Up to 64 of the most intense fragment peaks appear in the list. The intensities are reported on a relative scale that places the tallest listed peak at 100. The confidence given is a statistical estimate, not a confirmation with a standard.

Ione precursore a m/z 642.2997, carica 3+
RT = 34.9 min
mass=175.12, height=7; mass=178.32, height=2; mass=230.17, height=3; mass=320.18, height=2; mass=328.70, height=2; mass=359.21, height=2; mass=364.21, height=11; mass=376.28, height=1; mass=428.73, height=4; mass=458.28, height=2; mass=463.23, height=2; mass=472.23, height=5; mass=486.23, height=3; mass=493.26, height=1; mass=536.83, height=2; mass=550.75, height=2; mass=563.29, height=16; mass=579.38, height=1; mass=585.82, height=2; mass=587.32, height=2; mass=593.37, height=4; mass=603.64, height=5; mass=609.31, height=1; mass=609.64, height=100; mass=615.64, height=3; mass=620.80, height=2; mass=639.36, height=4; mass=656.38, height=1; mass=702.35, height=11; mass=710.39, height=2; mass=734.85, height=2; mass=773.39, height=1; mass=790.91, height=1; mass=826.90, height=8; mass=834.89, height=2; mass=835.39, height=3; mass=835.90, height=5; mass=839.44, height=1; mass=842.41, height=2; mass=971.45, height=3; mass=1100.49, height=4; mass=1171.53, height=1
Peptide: (+229.16)-EVEDAS(+79.97)EEAPLRDR (prob. 99%)
Formula: C73[13C]4H127N21[15N]O33P
Precursor error: -0.3 ppm
Share of listed intensity explained: 82%
Cleavages seen: 10 of 13
Taxon: Mus musculus
Specificity: one end was not made by the enzyme
Residues whose order the peaks leave open: P10-D13
Annotation:
175.12 → y1
656.38 → y5
328.70 → y5++
364.21 → y6++
428.73 → y7++
493.26 → y8++
359.21 → b1
458.28 → b2
587.32 → b3
702.35 → b4
773.39 → b5
639.36 → y5-NH3
320.18 → y5-NH3++
710.39 → y6-NH3
839.44 → y7-NH3
563.29 → y10-H3PO4++
620.80 → y11-H3PO4++
734.85 → y13-H3PO4++
842.41 → b6-H3PO4
971.45 → b7-H3PO4
1100.49 → b8-H3PO4
1171.53 → b9-H3PO4
826.90 → b13-H3PO4++
609.64 → parent-H3PO4+++
230.17 → tag ion

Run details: In terms of species, the sample is from Mus musculus. Conditions of this sample: strain: C57BL/6J; material: quadriceps muscle; extract: TiO2 phosphopeptide enrichment (acetyl-lysine flow-through); sex: female; mixed groups: young, aged, aged + Corylin, pooled reference. Digestion was done with trypsin. MS instrument: Orbitrap Fusion Lumos.